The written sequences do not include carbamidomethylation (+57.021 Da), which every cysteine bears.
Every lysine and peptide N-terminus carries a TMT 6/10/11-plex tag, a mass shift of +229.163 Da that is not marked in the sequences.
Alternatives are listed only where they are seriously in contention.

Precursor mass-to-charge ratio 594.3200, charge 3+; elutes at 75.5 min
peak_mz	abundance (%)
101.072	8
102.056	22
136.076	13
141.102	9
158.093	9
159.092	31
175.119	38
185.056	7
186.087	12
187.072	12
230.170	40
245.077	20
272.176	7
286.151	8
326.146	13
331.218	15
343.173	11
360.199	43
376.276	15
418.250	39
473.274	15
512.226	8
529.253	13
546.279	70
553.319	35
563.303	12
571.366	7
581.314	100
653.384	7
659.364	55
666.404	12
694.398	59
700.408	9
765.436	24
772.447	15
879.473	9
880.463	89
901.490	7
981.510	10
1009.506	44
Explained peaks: {"175.119": "y1", "360.199": "y3", "546.279": "y4", "659.364": "y5", "772.447": "y6", "901.490": "y7", "331.218": "b1", "418.250": "b2", "581.314": "b3", "694.398": "b4", "765.436": "b5", "880.463": "b6", "1009.506": "b7", "158.093": "y1-NH3", "286.151": "y2-NH3", "343.173": "y3-NH3", "529.253": "y4-NH3", "563.303": "b3-H2O", "553.319": "a3", "666.404": "a4", "981.510": "a7", "186.087": "int(GQ)", "187.072": "int(AD)", "245.077": "int(DE)", "101.072": "immonium Q", "102.056": "immonium E", "136.076": "immonium Y", "159.092": "immonium W", "230.170": "cleaved tag"}
Proposed sequence: TSYLADEILWGQR, 0.99
Modifications: only the fixed ones; Molecular formula: C78[13C]4H126N19[15N]O24; Precursor error: +1.3 ppm; Observed mass: 1779.938 Da; Residues whose order the peaks leave open: G11-Q12

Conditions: Source organism: Mus musculus. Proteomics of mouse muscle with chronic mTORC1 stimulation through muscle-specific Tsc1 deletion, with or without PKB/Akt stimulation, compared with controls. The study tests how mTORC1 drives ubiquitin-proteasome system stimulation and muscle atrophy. Sample details: material: skeletal muscle. Protease: trypsin. For these measurements the instrument was Q Exactive HF.